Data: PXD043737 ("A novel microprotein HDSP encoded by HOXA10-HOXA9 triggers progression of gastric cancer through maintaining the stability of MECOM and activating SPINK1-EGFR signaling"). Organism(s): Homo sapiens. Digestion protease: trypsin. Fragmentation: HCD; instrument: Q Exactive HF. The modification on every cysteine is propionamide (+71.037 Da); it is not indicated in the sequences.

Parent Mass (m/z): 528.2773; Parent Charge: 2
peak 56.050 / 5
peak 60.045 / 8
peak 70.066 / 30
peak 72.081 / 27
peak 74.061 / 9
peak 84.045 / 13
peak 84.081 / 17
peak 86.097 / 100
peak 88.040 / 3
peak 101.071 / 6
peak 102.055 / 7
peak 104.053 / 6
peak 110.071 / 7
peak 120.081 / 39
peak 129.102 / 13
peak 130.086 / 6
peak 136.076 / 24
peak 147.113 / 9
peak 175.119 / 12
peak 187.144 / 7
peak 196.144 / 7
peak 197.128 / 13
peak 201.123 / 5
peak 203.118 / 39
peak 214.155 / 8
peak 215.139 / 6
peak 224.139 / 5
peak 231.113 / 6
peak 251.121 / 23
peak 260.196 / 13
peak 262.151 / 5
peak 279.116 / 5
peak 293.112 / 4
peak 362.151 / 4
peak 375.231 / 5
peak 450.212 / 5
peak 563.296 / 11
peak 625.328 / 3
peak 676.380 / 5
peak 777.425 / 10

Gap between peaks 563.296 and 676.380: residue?
The match is leucine or isoleucine (L/I): gap 113.084, residue mass 113.084.

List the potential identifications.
{"FMTILCTR": 0.99}

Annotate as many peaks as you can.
{"immonium T": 74.061, "immonium L/I": 86.097, "immonium M": 104.053, "immonium F": 120.081, "y1": 175.119, "int. TI-CO": 187.144, "int. TI-H2O": 197.128, "int. TI": 215.139, "a2": 251.121, "b2": 279.116, "b3-H2O": 362.151, "y3": 450.212, "y4": 563.296, "y5": 676.380, "y6": 777.425}

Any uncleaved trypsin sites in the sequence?
The peptide contains none.

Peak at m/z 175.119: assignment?
The signal at m/z 175.119 corresponds to y1, namely the last residue (R), charge 1+.

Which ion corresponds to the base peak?
It is immonium L/I at m/z 86.097: the immonium ion of leucine or isoleucine.

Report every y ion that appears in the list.
y1, y3, y4, y5 and y6.